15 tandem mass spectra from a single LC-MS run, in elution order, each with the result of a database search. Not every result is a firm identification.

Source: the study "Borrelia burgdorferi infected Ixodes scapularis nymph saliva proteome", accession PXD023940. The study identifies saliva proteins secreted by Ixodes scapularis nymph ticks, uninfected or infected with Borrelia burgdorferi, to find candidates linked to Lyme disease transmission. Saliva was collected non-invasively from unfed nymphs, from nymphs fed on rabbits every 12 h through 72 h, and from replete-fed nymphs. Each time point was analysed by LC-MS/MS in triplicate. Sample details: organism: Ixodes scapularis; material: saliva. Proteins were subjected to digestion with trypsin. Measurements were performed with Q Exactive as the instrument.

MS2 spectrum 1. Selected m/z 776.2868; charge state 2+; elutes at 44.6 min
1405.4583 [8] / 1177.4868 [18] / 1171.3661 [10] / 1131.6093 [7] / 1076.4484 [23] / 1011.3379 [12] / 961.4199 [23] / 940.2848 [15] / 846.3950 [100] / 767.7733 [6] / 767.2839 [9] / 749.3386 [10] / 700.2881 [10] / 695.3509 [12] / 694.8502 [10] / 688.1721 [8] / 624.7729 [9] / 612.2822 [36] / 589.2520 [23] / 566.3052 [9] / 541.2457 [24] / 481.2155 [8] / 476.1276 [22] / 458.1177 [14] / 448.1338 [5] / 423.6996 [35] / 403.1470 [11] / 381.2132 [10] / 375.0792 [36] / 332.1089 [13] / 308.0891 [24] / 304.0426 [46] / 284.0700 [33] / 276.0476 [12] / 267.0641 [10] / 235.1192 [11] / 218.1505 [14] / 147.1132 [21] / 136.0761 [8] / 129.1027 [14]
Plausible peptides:
* C[Pyro-carbamidomethyl]C[Carbamidomethyl]ATDDPHAC[Carbamidomethyl]YAK - good, 90%
Backbone bonds with an ion: 11 of 12
Precursor neutral mass: 1550.559 Da
Order taken from the database: C1-C2
Ion assignments:
147.1132 y1
218.1505 y2
381.2132 y3
541.2457 y4
612.2822 y5
749.3386 y6
846.3950 y7
423.6996 y7++
961.4199 y8
481.2155 y8++
1076.4484 y9
1177.4868 y10
589.2520 y10++
624.7729 y11++
304.0426 b2
375.0792 b3
476.1276 b4
940.2848 b8
1011.3379 b9
1171.3661 b10
1405.4583 b12
129.1027 y1-H2O
458.1177 b4-H2O
688.1721 b6-H2O
276.0476 a2
448.1338 a4
767.2839 parent-H2O++
767.7733 parent-NH3++
235.1192 internal-PH
332.1089 internal-TDD
403.1470 internal-ATDD
700.2881 internal-PHAC[Carbamidomethyl]YA
136.0761 immonium Y

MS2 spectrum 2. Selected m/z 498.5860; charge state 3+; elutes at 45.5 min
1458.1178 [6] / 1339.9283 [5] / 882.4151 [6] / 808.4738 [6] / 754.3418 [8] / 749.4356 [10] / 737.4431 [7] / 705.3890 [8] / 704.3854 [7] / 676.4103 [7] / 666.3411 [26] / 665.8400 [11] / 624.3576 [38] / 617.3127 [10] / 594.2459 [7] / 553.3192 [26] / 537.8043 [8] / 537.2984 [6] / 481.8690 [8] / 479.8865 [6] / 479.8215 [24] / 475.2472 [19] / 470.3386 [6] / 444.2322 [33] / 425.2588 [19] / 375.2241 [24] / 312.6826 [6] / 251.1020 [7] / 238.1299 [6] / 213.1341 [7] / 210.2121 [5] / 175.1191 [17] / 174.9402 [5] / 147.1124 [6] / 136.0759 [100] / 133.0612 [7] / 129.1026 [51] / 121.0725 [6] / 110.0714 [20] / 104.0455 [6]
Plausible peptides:
* YPC[Carbamidomethyl]HQALAQHLR - fair, 75%
Precursor neutral mass: 1492.736 Da
Ion assignments:
175.1191 y1
425.2588 y3
213.1341 y3++
553.3192 y4
624.3576 y5
312.6826 y5++
737.4431 y6
808.4738 y7
537.2984 y9++
617.3127 y10++
665.8400 y11++
444.2322 y11+++
594.2459 internal-PC[Carbamidomethyl]HQA
110.0714 immonium H
136.0759 immonium Y

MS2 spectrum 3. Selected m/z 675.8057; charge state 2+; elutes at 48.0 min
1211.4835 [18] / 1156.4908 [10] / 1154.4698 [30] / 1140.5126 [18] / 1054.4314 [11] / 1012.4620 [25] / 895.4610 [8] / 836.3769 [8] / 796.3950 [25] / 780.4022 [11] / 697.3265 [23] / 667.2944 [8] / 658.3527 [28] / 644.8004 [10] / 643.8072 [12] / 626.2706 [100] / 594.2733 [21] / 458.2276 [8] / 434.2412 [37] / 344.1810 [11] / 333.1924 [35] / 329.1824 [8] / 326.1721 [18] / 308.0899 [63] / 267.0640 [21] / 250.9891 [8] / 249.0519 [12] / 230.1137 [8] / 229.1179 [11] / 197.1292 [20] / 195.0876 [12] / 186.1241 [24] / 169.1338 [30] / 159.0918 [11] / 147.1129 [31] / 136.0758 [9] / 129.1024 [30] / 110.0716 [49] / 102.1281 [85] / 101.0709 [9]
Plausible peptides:
* VPTGC[Carbamidomethyl]GEQN[Deamidated]M[Oxidation]IK - tentative, 45%
* VPTGC[Carbamidomethyl]GEQ[Deamidated]NM[Oxidation]IK - speculative, 10%
Positional isomers that this scan does not fully resolve.
Precursor neutral mass: 1349.597 Da
Ion assignments (first sequence):
147.1129 y1
836.3769 y7
1154.4698 y10
626.2706 y11++
197.1292 b2
129.1024 y1-H2O
594.2733 y11-CH4SO++
169.1338 a2
643.8072 parent-CH4SO++
667.2944 parent-NH3++
101.0709 immonium Q

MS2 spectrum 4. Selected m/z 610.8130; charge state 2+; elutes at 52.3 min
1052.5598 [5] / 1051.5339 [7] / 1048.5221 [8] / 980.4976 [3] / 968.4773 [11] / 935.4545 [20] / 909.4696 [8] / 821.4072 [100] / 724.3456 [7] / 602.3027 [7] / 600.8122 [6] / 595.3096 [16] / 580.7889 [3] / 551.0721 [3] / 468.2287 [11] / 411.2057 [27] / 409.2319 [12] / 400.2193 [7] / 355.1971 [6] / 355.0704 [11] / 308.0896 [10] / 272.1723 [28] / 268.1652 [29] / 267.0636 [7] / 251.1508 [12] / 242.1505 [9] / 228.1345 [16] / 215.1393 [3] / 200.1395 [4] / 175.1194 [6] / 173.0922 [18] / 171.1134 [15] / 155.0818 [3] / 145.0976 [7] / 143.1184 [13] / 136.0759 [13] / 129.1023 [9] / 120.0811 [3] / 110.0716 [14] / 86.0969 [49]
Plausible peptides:
* ATLNPEWHPR - firm, 99%
Backbone bonds with an ion: 7 of 9
Precursor neutral mass: 1219.611 Da
Order taken from the database: A1-T2, P5-E6
Ion assignments:
175.1194 y1
272.1723 y2
409.2319 y3
595.3096 y4
821.4072 y6
411.2057 y6++
935.4545 y7
468.2287 y7++
173.0922 b2
400.2193 b4
155.0818 b2-H2O
268.1652 b3-H2O
145.0976 a2
602.3027 parent-NH3++
200.1395 internal-LN-CO
215.1393 internal-TL
228.1345 internal-LN
86.0969 immonium L/I
110.0716 immonium H

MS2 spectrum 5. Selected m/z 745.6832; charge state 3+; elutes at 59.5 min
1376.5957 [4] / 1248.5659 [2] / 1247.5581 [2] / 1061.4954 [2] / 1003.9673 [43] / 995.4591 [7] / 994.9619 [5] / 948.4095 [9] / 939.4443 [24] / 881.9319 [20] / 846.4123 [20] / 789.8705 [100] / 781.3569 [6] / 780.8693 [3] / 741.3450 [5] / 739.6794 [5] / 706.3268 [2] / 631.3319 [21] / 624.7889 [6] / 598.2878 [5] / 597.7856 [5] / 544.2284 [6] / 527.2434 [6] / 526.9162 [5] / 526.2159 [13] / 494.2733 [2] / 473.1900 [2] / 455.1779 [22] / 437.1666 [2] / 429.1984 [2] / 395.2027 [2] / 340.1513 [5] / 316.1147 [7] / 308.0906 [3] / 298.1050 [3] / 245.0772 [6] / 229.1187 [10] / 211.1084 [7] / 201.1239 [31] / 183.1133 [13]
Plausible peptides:
* EVEDALPATDREYDHVYGR - fair, 75%
Precursor neutral mass: 2234.028 Da
Ion assignments:
395.2027 y3
494.2733 y4
631.3319 y5
597.7856 y9++
741.3450 y12++
789.8705 y13++
846.4123 y14++
881.9319 y15++
939.4443 y16++
1003.9673 y17++
229.1187 b2
473.1900 b4
544.2284 b5
780.8693 y13-H2O++
781.3569 y13-NH3++
994.9619 y17-H2O++
995.4591 y17-NH3++
211.1084 b2-H2O
340.1513 b3-H2O
455.1779 b4-H2O
526.2159 b5-H2O
201.1239 a2
739.6794 parent-H2O+++
245.0772 internal-ED
298.1050 internal-EDA-H2O
316.1147 internal-EDA
429.1984 internal-EDAL
598.2878 y9++ iso1

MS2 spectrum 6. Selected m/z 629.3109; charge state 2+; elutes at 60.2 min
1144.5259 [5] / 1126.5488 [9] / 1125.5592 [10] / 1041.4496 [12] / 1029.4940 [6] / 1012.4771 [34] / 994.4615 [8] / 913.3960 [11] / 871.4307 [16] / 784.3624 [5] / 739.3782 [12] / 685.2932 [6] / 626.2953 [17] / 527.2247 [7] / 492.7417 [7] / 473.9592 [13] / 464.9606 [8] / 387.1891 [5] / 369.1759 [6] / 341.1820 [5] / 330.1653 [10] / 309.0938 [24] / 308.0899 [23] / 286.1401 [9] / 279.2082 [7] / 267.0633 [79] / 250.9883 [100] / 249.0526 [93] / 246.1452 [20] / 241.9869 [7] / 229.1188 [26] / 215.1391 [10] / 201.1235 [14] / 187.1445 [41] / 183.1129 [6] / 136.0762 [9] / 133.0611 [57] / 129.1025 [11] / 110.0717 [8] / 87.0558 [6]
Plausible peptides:
* LDGTPEHYVIN - firm, 99%
Backbone bonds with an ion: 7 of 10
Precursor neutral mass: 1256.607 Da
Order taken from the database: P5-Y8
Ion assignments:
133.0611 y1
246.1452 y2
871.4307 y7
1029.4940 y9
1144.5259 y10
229.1188 b2
286.1401 b3
387.1891 b4
913.3960 b8
1012.4771 b9
1125.5592 b10
369.1759 b4-H2O
994.4615 b9-H2O
201.1235 a2
527.2247 internal-PEHY
626.2953 internal-PEHYV
739.3782 internal-PEHYVI
87.0558 immonium N
110.0717 immonium H
136.0762 immonium Y

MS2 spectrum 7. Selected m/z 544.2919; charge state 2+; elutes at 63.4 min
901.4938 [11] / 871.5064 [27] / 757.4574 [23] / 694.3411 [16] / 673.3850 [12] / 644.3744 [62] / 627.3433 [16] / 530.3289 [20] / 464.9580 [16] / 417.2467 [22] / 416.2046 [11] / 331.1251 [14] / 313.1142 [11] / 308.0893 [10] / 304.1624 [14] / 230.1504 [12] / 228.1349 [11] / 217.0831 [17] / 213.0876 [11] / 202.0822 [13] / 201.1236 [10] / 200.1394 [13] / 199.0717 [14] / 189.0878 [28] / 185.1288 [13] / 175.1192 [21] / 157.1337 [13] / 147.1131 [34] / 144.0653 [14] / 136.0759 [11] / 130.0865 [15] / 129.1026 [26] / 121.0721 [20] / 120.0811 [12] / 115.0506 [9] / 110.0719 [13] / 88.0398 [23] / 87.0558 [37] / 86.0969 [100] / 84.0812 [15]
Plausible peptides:
* DTNLNILER - fair, 75%
Precursor neutral mass: 1086.569 Da
Ion assignments:
175.1192 y1
304.1624 y2
417.2467 y3
530.3289 y4
644.3744 y5
757.4574 y6
871.5064 y7
217.0831 b2
331.1251 b3
627.3433 y5-NH3
199.0717 b2-H2O
313.1142 b3-H2O
88.0398 a1
189.0878 a2
200.1394 internal-NL-CO
228.1349 internal-NL
86.0969 immonium L/I
87.0558 immonium N

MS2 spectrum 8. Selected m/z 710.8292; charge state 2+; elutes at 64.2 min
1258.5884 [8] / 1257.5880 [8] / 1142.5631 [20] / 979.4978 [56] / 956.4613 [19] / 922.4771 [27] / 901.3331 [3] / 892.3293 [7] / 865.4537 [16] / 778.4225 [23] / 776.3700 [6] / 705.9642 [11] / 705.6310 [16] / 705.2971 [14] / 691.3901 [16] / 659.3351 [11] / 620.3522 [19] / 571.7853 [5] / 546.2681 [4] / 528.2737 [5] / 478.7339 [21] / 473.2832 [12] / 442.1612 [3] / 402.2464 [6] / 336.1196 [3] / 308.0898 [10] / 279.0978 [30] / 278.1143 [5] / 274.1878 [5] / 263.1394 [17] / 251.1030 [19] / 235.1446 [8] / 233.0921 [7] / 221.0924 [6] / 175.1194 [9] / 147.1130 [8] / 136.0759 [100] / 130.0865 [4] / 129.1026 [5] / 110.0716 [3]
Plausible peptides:
* YDYGGSSAFAQVR - fair, 75%
Precursor neutral mass: 1419.644 Da
Ion assignments:
175.1194 y1
274.1878 y2
402.2464 y3
473.2832 y4
620.3522 y5
691.3901 y6
778.4225 y7
865.4537 y8
922.4771 y9
979.4978 y10
1142.5631 y11
571.7853 y11++
1257.5880 y12
279.0978 b2
442.1612 b3
251.1030 a2
221.0924 internal-YG
278.1143 internal-YGG
336.1196 internal-DYG
136.0759 immonium Y
1258.5884 y12 iso1

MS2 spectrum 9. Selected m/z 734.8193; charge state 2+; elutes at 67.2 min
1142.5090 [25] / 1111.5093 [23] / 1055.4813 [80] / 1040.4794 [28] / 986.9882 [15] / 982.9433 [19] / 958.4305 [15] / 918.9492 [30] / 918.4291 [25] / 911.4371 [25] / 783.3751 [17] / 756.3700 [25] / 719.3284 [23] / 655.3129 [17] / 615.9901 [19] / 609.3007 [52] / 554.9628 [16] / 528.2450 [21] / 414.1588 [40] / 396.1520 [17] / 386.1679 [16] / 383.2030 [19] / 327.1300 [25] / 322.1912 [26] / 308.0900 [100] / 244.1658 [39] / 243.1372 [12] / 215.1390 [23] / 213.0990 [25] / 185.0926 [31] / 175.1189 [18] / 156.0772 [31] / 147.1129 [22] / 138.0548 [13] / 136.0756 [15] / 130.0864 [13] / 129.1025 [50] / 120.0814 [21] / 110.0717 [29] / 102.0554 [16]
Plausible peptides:
* DPNSPSDFPEGLGH - firm, 99%
Backbone bonds with an ion: 8 of 13
Precursor neutral mass: 1467.624 Da
Order taken from the database: D1-N3, S6-D7, P9-E10, G11-L12
Ion assignments:
156.0772 y1
213.0990 y2
383.2030 y4
609.3007 y6
756.3700 y7
958.4305 y9
1055.4813 y10
528.2450 y10++
1142.5090 y11
327.1300 b3
414.1588 b4
396.1520 b4-H2O
185.0926 a2
386.1679 a4
102.0554 immonium E
110.0717 immonium H
120.0814 immonium F

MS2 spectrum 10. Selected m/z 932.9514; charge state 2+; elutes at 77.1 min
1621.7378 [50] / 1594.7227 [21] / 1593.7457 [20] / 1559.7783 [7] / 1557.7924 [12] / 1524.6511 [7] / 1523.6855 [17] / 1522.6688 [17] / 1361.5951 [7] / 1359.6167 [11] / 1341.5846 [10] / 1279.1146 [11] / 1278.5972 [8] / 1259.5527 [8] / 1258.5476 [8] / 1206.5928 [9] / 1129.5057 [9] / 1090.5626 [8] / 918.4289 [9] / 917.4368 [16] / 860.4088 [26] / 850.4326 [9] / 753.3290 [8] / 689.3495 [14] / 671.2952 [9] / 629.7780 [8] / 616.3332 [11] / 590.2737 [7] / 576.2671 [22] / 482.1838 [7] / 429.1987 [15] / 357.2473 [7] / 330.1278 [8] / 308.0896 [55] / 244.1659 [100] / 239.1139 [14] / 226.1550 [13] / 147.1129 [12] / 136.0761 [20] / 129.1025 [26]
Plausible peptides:
* [Formyl]-RPC[Carbamidomethyl]FSALGPDETYVPK - speculative, 25%
* RPC[Carbamidomethyl]FS[Formyl]ALGPDETYVPK - speculative, 5%
Positional isomers that this scan does not fully resolve.
Precursor neutral mass: 1863.888 Da
Ion assignments (first sequence):
147.1129 y1
244.1659 y2
860.4088 b7
917.4368 b8
1129.5057 b10
1258.5476 b11
629.7780 b11++
1359.6167 b12
1522.6688 b13
1621.7378 b14
129.1025 y1-H2O
226.1550 y2-H2O
1341.5846 b12-H2O
671.2952 b12-H2O++
753.3290 b13-NH3++
1593.7457 a14
136.0761 immonium Y
1259.5527 b11 iso1

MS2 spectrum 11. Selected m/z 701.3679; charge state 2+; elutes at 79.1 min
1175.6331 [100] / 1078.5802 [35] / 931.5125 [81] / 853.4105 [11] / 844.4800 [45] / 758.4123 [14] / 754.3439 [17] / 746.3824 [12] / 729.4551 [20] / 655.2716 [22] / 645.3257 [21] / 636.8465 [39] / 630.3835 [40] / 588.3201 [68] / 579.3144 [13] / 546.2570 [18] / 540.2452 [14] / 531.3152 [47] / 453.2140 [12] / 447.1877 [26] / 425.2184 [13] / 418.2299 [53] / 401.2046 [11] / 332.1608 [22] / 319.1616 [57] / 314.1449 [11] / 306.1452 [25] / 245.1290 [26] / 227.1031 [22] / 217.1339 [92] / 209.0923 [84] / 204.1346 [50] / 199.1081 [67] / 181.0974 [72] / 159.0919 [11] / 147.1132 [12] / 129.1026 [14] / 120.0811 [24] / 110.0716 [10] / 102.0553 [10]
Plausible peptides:
* EPPFSDVVIVDGK - firm, 99%
Backbone bonds with an ion: 12 of 12
Precursor neutral mass: 1400.721 Da
Order taken from the database: none
Ion assignments:
147.1132 y1
204.1346 y2
319.1616 y3
418.2299 y4
531.3152 y5
630.3835 y6
729.4551 y7
844.4800 y8
931.5125 y9
1078.5802 y10
1175.6331 y11
588.3201 y11++
636.8465 y12++
227.1031 b2
129.1026 y1-H2O
401.2046 y4-NH3
579.3144 y11-H2O++
209.0923 b2-H2O
306.1452 b3-H2O
453.2140 b4-H2O
540.2452 b5-H2O
655.2716 b6-H2O
754.3439 b7-H2O
853.4105 b8-H2O
102.0553 a1
199.1081 a2
217.1339 internal-PF-CO
245.1290 internal-PF
332.1608 internal-PFS
447.1877 internal-PFSD
546.2570 internal-PFSDV
645.3257 internal-PFSDVV
120.0811 immonium F

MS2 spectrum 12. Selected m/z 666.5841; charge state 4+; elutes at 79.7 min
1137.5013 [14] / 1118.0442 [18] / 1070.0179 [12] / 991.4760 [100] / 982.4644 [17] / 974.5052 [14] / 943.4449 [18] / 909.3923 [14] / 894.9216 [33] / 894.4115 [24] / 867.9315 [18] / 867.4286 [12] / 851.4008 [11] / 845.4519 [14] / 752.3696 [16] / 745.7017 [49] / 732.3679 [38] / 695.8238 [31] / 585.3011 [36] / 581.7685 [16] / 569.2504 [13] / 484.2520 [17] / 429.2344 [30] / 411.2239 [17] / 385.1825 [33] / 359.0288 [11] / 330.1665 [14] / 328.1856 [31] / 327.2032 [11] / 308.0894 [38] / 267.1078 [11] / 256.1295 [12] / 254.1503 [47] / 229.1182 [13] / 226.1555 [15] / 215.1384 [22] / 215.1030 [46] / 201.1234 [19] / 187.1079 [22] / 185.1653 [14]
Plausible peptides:
* VDLTPGVPYSHTAHDVELFTVTQH - good, 90%
Backbone bonds with an ion: 10 of 23
Precursor neutral mass: 2662.307 Da
Order taken from the database: V1-D2, P5-V7, P8-V16, T22-H24
Ion assignments:
385.1825 y3
484.2520 y4
585.3011 y5
732.3679 y6
845.4519 y7
974.5052 y8
991.4760 y17++
1118.0442 y20++
745.7017 y20+++
215.1030 b2
328.1856 b3
429.2344 b4
267.1078 y2-NH3
982.4644 y17-H2O++
411.2239 b4-H2O
187.1079 a2
201.1234 internal-TV
215.1384 internal-LT
229.1182 internal-DL
254.1503 internal-PGV
256.1295 internal-TPG
330.1665 internal-DLT

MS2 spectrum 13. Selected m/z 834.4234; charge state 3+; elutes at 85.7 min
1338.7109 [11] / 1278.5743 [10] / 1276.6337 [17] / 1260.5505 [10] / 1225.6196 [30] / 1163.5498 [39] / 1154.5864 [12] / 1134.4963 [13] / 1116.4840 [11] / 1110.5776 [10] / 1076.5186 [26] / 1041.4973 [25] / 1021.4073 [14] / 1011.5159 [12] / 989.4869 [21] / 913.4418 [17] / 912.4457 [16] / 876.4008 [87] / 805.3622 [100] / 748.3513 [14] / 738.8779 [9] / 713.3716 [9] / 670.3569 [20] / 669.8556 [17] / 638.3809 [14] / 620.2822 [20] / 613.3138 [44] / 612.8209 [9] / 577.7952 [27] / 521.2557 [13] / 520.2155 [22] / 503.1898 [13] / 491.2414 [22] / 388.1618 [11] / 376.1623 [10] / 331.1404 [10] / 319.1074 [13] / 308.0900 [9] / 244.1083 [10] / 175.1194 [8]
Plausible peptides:
* RPVWVN[Deamidated]C[Carbamidomethyl]QLALSSLAGQEGC[Carbamidomethyl]VR - fair, 75%
* RPVWVNC[Carbamidomethyl]Q[Deamidated]LALSSLAGQEGC[Carbamidomethyl]VR - speculative, 15%
Positional isomers that this scan does not fully resolve.
Precursor neutral mass: 2500.248 Da
Ion assignments (first sequence):
175.1194 y1
491.2414 y4
620.2822 y5
748.3513 y6
805.3622 y7
876.4008 y8
989.4869 y9
1076.5186 y10
1163.5498 y11
1276.6337 y12
638.3809 b5
913.4418 b7
1041.4973 b8
521.2557 b8++
1154.5864 b9
577.7952 b9++
1225.6196 b10
613.3138 b10++
1338.7109 b11
669.8556 b11++
713.3716 b12++
670.3569 b11++ iso1

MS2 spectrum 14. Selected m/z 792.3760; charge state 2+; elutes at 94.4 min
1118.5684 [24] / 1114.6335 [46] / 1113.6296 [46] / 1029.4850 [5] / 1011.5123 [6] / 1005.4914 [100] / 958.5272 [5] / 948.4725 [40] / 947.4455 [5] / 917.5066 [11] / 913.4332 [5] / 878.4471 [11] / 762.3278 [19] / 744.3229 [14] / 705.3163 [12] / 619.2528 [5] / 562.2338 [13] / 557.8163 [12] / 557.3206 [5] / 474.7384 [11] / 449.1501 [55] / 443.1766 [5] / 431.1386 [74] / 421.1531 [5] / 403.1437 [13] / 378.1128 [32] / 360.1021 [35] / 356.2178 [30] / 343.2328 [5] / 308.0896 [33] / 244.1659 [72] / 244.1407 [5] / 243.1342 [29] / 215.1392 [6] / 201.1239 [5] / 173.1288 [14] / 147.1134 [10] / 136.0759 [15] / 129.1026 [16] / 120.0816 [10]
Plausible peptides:
* C[Carbamidomethyl]FSALGPDETYVPK - good, 90%
Backbone bonds with an ion: 6 of 13
Precursor neutral mass: 1582.737 Da
Order taken from the database: C1-A4, P7-Y11
Ion assignments:
147.1134 y1
244.1659 y2
343.2328 y3
948.4725 y8
474.7384 y8++
1005.4914 y9
1118.5684 y10
129.1026 y1-H2O
443.1766 internal-PDET
120.0816 immonium F
136.0759 immonium Y

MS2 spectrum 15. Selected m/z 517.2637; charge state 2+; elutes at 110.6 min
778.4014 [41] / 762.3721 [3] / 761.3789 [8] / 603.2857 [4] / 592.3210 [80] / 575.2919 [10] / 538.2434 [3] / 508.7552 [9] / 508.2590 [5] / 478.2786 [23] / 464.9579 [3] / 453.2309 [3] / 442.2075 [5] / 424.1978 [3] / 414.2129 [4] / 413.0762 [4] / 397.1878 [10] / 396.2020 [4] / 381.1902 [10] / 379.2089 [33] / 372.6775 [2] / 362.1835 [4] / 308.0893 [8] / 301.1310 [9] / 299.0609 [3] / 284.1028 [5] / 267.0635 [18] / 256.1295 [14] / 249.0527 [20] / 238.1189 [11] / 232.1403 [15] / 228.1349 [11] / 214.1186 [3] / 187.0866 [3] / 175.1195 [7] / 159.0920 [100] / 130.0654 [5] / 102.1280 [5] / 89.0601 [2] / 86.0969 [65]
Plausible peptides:
* [Formyl]-NLWNVFGR - good, 85%
Backbone bonds with an ion: 6 of 7
Precursor neutral mass: 1032.513 Da
Order taken from the database: N1-L2
Ion assignments:
175.1195 y1
232.1403 y2
379.2089 y3
478.2786 y4
592.3210 y5
778.4014 y6
256.1295 b2
442.2075 b3
362.1835 y3-NH3
575.2919 y5-NH3
761.3789 y6-NH3
381.1902 y6-NH3++
238.1189 b2-H2O
424.1978 b3-H2O
538.2434 b4-H2O
228.1349 a2
414.2129 a3
508.2590 parent-H2O++
508.7552 parent-NH3++
214.1186 internal-NV
301.1310 internal-WN
86.0969 immonium L/I
159.0920 immonium W